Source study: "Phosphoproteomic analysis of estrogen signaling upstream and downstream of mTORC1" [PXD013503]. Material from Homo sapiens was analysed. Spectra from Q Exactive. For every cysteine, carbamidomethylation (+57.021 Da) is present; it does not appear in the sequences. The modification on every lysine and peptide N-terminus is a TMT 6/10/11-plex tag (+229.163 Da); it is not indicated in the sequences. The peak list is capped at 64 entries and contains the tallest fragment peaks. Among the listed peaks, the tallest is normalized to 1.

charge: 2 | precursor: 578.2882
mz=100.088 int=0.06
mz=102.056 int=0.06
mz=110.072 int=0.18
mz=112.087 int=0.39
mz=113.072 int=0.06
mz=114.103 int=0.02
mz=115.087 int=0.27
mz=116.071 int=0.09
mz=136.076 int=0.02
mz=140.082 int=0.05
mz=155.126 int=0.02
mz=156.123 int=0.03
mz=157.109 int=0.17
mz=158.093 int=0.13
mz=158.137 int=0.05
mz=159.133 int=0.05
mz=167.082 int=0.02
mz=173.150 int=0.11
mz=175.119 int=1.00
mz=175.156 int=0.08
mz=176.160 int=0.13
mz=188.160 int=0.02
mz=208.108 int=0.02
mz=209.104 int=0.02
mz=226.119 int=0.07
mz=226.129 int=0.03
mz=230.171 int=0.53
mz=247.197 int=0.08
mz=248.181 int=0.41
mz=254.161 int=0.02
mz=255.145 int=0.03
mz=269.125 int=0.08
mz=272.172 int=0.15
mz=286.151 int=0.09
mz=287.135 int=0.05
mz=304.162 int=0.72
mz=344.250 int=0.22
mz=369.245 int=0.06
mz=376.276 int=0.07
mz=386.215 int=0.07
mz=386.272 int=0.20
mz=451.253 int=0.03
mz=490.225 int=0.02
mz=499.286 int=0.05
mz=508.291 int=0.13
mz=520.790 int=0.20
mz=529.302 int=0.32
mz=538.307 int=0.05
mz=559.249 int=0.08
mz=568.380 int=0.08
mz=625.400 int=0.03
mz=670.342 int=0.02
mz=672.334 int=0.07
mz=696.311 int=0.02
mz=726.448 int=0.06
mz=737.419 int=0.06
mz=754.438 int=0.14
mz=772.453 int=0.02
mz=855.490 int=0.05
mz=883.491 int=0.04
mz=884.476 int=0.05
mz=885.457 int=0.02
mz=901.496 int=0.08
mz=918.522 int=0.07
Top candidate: RLS(ph)GEER, 0.99
Modified residues: phosphorylation on S3
Formula: C41[13C]4H80N14[15N]O18P
Share of listed intensity explained: 54%
From protein: M-phase phosphoprotein 8 (MPHOSPH8, Q99549)
Organism: Homo sapiens
Neutral mass: 1154.562 Da
Assigned peaks: 175.12: y1; 304.16: y2; 490.23: y4; 386.27: b1; 157.11: y1-H2O; 158.09: y1-NH3; 286.15: y2-H2O; 287.14: y2-NH3; 559.25: y5-H3PO4; 672.33: y6-H3PO4; 568.38: b3-H3PO4; 625.40: b4-H3PO4; 754.44: b5-H3PO4; 883.49: b6-H3PO4; 529.30: precursor-H3PO4^2+; 102.06: E immonium; 112.09: R-NH3 immonium; 230.17: cleaved tag